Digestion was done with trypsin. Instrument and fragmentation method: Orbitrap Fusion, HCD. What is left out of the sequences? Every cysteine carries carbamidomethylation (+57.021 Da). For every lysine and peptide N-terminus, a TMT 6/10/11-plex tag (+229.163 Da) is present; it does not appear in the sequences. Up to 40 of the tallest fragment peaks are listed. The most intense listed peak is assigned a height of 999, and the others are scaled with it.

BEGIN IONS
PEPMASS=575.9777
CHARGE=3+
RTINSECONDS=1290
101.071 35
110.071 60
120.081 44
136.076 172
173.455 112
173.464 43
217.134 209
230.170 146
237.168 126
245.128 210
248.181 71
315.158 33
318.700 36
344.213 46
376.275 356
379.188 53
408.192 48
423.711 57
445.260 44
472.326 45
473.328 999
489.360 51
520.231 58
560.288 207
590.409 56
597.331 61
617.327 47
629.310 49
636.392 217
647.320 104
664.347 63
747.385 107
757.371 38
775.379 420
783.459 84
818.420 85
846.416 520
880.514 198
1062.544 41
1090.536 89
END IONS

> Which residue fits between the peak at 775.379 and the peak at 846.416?
Peak-to-peak difference 71.037; matches alanine (A), residue mass 71.037.

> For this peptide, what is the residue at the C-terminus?
It is lysine (K).

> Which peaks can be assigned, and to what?
101.071 = immonium Q, 120.081 = immonium F, 136.076 = immonium Y, 217.134 = int(PF-CO), 230.170 = whole tag, 237.168 = y2²⁺, 245.128 = int(PF), 318.700 = y3²⁺, 344.213 = b1, 376.275 = y1, 408.192 = int(PFY), 445.260 = b2, 473.328 = y2, 560.288 = b3, 629.310 = b4-H2O, 636.392 = y3, 647.320 = b4, 747.385 = a5, 757.371 = b5-H2O, 775.379 = b5, 783.459 = y4, 818.420 = a6, 846.416 = b6, 880.514 = y5, 1062.544 = a8, 1090.536 = b8

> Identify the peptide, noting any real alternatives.
NTDSQAPFYPK (confidence 0.99)

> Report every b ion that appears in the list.
b1, b2, b3, b4, b5, b6 and b8.

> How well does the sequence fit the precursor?
The error is -1.5 ppm, given a calculated m/z of 575.9786.

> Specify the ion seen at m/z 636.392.
Assignment for m/z 636.392: y3, i.e. the last 3 residues (YPK), charge 1+.

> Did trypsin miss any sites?
None.